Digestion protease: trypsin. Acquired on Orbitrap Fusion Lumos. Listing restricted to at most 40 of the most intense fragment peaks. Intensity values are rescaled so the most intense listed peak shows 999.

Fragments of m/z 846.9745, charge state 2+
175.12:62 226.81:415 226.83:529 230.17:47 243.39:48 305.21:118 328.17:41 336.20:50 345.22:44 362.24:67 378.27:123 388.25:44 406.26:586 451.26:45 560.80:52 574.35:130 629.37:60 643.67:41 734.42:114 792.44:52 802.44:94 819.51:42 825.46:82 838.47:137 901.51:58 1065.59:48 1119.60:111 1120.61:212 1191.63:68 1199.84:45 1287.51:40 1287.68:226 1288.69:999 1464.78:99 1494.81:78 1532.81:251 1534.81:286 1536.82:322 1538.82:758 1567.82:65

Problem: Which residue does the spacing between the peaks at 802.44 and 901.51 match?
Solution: The residue mass of valine (V) is 99.07, which matches the gap of 99.07.

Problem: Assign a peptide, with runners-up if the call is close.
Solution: [TMTpro]-TPAPMVYIGNLGR - 99%

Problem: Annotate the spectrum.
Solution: y1 (175.12), tag ion (305.21), int(PMV) (328.17), y3 (345.22), a1 (378.27), b1 (406.26), b3 (574.35), y6 (629.37), y7 (792.44), b5 (802.44), parent-NH3^2+ (838.47), b6 (901.51), y10 (1119.60), y12 (1287.68)